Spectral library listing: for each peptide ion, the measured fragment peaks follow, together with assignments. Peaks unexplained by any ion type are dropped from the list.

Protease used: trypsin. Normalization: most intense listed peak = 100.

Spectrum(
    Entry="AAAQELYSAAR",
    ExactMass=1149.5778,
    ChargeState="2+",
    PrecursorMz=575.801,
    peaks={
    314.187: (2, "a4"),
    317.198: (3, "y3"),
    325.158: (1, "b4-NH3"),
    329.150: (6, "AQE internal"),
    342.182: (2, "b4"),
    387.206: (2, "y4-NH3"),
    400.185: (3, "AAQE internal"),
    404.232: (19, "y4"),
    442.233: (2, "AQEL internal"),
    443.230: (2, "a5"),
    471.229: (5, "b5"),
    567.292: (66, "y5"),
    680.375: (68, "y6"),
    791.407: (8, "y7-H2O"),
    809.417: (100, "y7"),
    919.472: (8, "y8-H2O"),
    937.472: (35, "y8"),
    990.488: (6, "y9-H2O"),
    991.490: (8, "y9-NH3"),
    1008.507: (26, "y9"),
    1079.550: (2, "y10")
}
)
Probability: 99%

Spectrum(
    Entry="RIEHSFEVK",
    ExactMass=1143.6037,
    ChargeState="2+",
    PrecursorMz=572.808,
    peaks={
    246.178: (6, "y2"),
    303.159: (3, "b5-H2O++"),
    303.650: (3, "b5-NH3++"),
    312.163: (4, "b5++"),
    357.209: (8, "y3-H2O"),
    376.691: (5, "b6-H2O++"),
    399.227: (18, "b3"),
    438.217: (5, "y7++"),
    485.748: (3, "y8-H2O++"),
    522.290: (5, "y4"),
    536.290: (14, "b4"),
    595.326: (9, "a5"),
    605.310: (6, "b5-H2O"),
    606.291: (4, "b5-NH3"),
    609.319: (3, "y5"),
    623.324: (19, "b5"),
    770.398: (8, "b6"),
    871.433: (15, "a7"),
    875.421: (5, "y7"),
    882.406: (4, "b7-NH3"),
    899.431: (90, "b7"),
    970.509: (29, "y8-H2O"),
    998.505: (8, "b8"),
    1144.603: (100, "p")
}
)
Probability: 99%

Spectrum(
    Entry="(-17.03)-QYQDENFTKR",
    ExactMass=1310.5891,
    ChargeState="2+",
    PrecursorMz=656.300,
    peaks={
    275.099: (8, "b2"),
    404.260: (8, "y3"),
    630.209: (13, "b5-NH3"),
    648.343: (8, "y5-NH3"),
    665.366: (9, "y5"),
    776.396: (14, "y6-H2O"),
    777.382: (11, "y6-NH3"),
    794.417: (27, "y6"),
    908.345: (7, "b7"),
    909.444: (12, "y7"),
    1311.592: (100, "p")
}
)
Probability: 99%